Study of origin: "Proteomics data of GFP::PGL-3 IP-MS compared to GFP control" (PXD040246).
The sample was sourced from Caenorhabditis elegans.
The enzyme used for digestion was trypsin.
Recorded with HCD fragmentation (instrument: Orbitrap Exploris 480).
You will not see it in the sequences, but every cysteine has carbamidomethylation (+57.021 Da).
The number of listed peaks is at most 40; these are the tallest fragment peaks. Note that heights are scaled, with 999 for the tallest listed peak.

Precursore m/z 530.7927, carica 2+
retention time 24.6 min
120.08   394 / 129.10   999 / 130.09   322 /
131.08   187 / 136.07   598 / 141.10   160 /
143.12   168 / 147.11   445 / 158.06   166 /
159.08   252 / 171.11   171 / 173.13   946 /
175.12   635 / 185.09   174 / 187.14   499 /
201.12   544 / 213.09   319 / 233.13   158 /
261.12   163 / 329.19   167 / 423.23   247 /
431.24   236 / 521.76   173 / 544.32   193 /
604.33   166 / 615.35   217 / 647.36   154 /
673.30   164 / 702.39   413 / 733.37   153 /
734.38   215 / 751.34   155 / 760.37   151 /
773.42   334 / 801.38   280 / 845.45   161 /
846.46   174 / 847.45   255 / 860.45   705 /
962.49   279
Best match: SLSASALAANR
Estimated confidence: 99%
Mods: none
Elemental formula: C43H77N15O16
Calculated mass: 1059.5673 Da
Taxon: Caenorhabditis elegans
What each peak is:
mz,ion
173.13,a_2
175.12,y_1
201.12,b_2
431.24,y_4
544.32,y_5
615.35,y_6
702.39,y_7
773.42,y_8
860.45,y_9